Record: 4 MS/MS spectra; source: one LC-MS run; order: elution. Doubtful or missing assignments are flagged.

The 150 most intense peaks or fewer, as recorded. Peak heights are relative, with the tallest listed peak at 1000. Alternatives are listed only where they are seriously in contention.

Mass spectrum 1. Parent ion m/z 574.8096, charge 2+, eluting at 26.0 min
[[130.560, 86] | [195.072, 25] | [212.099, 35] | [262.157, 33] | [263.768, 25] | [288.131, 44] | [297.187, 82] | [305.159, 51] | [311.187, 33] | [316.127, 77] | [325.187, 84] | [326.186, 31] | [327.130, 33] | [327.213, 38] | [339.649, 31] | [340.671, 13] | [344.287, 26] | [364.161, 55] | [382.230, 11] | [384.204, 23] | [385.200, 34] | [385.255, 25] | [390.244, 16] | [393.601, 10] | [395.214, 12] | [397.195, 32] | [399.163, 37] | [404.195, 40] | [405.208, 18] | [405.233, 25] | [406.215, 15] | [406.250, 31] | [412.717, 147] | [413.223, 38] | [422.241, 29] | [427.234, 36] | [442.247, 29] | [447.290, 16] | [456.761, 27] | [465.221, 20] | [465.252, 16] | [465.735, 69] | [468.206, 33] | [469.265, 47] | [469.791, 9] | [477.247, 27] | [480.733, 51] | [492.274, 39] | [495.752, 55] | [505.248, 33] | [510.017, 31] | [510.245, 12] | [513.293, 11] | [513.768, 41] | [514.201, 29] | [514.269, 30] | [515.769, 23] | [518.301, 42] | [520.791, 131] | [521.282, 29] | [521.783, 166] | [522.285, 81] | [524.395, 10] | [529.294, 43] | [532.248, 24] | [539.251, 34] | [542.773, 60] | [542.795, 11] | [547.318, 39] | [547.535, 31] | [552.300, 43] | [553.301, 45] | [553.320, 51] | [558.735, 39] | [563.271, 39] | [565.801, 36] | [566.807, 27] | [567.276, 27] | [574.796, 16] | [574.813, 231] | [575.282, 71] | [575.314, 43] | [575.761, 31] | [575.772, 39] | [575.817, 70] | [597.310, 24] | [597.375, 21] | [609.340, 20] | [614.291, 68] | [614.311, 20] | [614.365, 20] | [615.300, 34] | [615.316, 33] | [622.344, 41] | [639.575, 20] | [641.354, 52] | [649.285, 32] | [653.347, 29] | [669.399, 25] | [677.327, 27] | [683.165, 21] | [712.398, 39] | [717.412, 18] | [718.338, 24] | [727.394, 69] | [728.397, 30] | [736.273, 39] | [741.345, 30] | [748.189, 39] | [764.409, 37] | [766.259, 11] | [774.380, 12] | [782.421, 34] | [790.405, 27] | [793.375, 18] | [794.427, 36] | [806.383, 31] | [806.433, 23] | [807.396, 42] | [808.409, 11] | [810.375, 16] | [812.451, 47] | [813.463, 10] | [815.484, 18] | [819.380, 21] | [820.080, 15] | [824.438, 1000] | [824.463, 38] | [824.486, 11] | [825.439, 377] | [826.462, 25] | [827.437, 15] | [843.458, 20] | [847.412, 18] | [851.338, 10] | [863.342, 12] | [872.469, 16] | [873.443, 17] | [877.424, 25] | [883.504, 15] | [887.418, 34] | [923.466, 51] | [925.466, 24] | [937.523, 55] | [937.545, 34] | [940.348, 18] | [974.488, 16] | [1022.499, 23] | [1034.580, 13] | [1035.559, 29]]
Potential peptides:
1. [Carbamidomethyl]-GPLPLSSQHR	weak
Marked peaks: 824.438 y7, 825.439 y7 iso1, 574.813 prec++, 412.717 y7++, 325.187 b3, 297.187 a3, 727.394 y6, 614.291 y5, 937.523 y8, 469.265 y8++, 575.314 prec++ iso1, 807.396 y7-NH3, 622.344 b6, 565.801 prec-H2O++, 212.099 b2, 615.300 y5 iso1, 728.397 y6 iso1, 422.241 b4, 806.433 y7-H2O, 974.488 b9, 1034.580 y9, 510.245 y4-NH3

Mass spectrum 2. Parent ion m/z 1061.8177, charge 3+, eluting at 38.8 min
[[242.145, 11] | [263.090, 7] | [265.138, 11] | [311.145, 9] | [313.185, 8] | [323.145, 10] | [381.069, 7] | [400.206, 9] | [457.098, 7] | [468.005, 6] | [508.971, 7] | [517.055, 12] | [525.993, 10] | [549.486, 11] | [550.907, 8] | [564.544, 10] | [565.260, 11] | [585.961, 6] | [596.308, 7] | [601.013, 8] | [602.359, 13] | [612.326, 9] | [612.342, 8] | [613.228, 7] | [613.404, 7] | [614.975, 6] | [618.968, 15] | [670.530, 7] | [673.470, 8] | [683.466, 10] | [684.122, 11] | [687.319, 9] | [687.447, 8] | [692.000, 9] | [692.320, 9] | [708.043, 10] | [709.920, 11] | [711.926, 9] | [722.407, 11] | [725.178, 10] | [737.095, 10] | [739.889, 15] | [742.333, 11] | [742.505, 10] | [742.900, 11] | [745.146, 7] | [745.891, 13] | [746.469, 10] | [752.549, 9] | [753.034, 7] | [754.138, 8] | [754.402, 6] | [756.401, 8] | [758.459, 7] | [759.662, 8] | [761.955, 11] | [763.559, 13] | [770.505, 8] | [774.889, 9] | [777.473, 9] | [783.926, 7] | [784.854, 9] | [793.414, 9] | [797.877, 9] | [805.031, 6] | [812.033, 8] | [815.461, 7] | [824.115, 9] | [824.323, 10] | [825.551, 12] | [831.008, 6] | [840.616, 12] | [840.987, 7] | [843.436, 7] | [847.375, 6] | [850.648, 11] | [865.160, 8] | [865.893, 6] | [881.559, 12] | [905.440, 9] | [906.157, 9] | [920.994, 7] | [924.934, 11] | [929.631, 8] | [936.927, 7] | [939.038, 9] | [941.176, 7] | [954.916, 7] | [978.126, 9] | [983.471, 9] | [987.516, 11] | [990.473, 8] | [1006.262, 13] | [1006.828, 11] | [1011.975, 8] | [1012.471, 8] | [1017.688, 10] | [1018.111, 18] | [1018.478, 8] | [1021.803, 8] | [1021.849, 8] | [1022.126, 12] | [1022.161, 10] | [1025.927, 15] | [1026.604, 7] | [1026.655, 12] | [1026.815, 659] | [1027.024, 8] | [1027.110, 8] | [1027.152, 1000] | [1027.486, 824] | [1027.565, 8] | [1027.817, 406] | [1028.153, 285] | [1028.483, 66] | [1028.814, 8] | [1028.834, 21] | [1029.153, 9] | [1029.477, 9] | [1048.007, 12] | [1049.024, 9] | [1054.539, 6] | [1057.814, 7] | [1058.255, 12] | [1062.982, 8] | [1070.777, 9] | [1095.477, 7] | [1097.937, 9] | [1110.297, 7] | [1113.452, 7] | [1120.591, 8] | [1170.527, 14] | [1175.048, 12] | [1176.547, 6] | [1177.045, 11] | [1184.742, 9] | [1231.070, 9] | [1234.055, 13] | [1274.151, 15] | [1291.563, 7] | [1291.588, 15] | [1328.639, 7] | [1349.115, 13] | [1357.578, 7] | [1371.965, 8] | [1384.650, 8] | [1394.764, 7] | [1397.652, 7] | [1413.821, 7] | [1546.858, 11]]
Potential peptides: unknown

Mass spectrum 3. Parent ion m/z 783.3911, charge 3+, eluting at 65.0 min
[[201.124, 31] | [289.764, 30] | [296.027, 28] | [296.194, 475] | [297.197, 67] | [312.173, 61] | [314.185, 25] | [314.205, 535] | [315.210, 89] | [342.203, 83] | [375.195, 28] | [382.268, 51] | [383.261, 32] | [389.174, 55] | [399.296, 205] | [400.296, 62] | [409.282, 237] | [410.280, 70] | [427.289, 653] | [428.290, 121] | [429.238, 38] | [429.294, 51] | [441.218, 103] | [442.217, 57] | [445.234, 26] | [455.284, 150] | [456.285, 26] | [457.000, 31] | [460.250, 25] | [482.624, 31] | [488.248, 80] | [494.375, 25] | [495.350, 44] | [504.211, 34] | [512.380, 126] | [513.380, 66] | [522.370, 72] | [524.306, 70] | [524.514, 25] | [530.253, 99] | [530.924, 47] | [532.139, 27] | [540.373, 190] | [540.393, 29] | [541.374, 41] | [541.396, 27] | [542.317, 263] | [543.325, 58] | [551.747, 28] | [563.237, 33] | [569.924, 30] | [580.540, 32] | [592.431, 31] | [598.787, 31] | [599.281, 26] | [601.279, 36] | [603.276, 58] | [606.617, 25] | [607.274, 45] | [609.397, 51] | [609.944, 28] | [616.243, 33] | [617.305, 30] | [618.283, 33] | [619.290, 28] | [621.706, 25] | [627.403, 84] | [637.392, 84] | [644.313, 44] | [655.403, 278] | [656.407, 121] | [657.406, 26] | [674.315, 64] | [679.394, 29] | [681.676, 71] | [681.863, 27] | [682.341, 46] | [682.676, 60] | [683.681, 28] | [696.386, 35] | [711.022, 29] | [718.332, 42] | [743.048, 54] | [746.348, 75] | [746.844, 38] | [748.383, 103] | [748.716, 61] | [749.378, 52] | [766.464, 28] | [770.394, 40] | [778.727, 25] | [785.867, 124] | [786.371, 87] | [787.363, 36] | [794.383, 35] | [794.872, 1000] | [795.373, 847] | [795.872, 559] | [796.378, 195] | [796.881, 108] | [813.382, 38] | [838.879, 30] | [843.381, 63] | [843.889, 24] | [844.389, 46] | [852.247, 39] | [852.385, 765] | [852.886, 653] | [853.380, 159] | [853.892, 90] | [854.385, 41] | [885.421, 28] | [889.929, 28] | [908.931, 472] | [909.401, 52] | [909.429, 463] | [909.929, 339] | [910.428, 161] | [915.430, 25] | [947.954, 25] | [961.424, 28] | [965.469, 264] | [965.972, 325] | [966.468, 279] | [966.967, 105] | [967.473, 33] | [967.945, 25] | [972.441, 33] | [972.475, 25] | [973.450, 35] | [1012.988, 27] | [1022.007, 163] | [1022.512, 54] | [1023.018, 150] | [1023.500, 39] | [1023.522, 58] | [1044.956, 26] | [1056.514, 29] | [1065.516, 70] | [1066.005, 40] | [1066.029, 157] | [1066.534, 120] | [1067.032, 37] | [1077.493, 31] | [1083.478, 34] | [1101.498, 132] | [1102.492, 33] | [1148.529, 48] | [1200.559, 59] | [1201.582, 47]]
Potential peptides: none found

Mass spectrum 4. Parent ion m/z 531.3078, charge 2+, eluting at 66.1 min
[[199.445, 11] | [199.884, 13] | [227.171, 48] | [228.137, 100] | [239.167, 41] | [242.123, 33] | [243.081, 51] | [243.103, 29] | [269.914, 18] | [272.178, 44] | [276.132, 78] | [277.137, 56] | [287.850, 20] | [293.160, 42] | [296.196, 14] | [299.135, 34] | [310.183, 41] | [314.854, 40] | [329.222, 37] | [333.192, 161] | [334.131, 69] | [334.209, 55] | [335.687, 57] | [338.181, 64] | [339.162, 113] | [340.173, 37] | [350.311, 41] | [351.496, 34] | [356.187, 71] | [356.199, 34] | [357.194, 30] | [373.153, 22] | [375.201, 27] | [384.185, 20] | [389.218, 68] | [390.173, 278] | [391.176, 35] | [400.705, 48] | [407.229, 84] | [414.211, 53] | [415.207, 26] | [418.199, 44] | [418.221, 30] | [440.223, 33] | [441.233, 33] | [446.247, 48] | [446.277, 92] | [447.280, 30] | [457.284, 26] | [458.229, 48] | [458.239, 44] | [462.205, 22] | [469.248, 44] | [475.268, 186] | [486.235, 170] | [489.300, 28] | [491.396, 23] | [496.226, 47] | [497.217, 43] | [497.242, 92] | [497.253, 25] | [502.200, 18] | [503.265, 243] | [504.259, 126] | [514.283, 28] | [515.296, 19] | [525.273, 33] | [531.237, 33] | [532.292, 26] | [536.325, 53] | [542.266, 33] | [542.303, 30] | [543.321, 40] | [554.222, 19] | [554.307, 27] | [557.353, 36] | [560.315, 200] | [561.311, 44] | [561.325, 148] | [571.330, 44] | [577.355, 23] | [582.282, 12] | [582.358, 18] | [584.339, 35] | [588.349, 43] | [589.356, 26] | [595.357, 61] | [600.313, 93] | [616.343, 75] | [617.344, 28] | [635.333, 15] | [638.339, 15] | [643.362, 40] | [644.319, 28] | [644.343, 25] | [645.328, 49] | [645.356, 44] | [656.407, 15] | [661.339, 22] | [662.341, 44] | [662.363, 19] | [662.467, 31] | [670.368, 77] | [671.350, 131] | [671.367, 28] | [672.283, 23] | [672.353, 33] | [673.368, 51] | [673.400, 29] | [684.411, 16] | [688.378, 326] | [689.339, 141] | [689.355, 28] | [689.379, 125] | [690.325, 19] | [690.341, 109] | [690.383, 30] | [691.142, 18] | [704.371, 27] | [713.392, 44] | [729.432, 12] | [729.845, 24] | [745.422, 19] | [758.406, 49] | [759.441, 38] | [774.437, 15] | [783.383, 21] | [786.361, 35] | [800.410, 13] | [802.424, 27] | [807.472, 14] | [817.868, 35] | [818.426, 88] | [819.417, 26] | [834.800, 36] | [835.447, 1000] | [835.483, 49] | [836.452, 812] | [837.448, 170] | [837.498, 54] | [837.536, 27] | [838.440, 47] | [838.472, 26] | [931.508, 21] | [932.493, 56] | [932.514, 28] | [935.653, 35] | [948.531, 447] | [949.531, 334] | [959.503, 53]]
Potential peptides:
1. LLFQNLWK	strong
Mods: none
Marked peaks: 835.447 y6, 836.452 y6 iso1, 948.531 y7, 949.531 y7 iso1, 688.378 y5, 503.265 internal LFQN, 560.315 y4, 837.448 y6 iso2, 333.192 y2, 671.350 y5-NH3, 689.379 y5 iso1, 446.277 y3, 818.426 y6-NH3, 616.343 b5, 389.218 internal LFQ, 414.211 internal NLW, 588.349 a5, 672.353 y5-NH3 iso1, 447.280 y3 iso1, 690.383 y5 iso2, 617.344 b5 iso1, 589.356 a5 iso1, 931.508 y7-NH3, 729.432 b6

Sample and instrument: Sampled organism(s): Homo sapiens. FreeStyle 293-F lysates; anti-FLAG (or streptavidin) enrichment on AssayMap Bravo; reduction, alkylation, trypsin/Lys-C digest; nanoElute C18 80 min gradient on timsTOF Pro, DDA-PASEF and DIA-PASEF; Mascot search and Skyline quantification. The enzyme used for digestion was trypsin.